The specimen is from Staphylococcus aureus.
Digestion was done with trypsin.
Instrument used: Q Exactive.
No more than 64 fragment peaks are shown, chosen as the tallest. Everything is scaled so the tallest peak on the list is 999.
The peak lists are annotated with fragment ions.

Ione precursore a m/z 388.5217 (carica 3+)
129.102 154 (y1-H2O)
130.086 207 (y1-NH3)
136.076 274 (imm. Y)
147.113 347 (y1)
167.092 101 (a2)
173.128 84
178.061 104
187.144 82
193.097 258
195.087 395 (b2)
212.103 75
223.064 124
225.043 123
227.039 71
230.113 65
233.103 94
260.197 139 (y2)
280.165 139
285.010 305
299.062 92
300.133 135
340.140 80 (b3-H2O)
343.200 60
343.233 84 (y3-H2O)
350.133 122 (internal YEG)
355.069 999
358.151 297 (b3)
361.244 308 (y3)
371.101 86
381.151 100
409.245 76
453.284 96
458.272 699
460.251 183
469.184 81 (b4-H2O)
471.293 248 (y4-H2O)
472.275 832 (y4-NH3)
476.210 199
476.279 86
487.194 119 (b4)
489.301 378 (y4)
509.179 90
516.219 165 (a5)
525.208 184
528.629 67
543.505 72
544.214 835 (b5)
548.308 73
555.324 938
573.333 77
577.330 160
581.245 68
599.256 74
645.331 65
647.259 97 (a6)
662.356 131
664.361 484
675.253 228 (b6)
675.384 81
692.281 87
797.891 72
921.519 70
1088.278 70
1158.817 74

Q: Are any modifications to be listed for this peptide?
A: None to report.

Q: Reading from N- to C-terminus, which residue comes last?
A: Lysine, i.e. K.

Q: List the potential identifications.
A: GHYEGMQTIK (confidence 99%)